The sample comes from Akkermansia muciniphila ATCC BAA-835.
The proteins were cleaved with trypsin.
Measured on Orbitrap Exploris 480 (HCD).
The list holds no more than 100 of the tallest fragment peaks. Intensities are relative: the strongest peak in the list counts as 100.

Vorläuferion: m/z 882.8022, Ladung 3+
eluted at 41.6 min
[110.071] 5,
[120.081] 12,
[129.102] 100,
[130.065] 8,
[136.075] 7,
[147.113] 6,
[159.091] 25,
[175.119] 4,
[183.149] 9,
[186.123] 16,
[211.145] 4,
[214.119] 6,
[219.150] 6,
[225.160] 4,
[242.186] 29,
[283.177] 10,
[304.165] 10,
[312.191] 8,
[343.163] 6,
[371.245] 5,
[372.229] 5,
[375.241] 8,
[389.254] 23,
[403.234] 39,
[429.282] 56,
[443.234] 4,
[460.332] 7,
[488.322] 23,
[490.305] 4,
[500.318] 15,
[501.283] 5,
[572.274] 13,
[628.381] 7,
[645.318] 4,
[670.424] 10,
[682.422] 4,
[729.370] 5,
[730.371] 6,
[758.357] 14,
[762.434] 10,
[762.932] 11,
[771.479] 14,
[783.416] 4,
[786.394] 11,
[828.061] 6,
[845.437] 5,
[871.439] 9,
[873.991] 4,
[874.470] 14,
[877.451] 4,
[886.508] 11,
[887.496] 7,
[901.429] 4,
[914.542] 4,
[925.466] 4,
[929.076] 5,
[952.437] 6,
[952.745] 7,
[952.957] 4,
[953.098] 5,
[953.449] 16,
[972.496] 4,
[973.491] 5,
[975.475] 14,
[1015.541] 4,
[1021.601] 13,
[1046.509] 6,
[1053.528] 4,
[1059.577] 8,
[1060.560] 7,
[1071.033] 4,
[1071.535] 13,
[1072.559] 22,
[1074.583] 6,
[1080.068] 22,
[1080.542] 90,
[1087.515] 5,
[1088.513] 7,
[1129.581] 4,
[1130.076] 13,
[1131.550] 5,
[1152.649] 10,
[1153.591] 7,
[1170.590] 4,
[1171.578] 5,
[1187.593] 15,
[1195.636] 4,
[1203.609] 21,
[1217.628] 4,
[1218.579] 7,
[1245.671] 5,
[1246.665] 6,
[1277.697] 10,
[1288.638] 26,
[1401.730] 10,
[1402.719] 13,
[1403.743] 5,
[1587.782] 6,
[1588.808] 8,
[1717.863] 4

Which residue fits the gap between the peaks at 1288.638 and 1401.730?
The gap equals 113.092 and corresponds to leucine or isoleucine (L/I), which has a residue mass of 113.084.

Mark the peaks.
ion	m/z
y1 +K	147.113
y4 +PGK	429.282
y5 +A	500.318
y7 +GL	670.424
y8 +T	771.479
y9 +D	886.508
y10 +E	1015.541
y11 +G	1072.559
y12 +D	1187.593
y13 +T	1288.638
y14 +L	1401.730
y21^2	1129.581
b2 +LK	242.186
b3 +F	389.254
b4 +V	488.322
b10	1245.671
y1-H2O	129.102
y20-H2O^2	1071.033
y20-NH3^2	1071.535
b2-NH3	225.160
b3-H2O	371.245
b3-NH3	372.229
b3-H2O^2	186.123
a4	460.332
int PGK	283.177
int PIT	312.191
int KFV	375.241
int PITM	443.234
int PITME	572.274
int PITMEW	758.357
imm. F	120.081
imm. W	159.091
b10+i	1246.665

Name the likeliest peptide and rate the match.
LKFVPITMEWLTDGEDTGLAPGKK
Conf.: 99%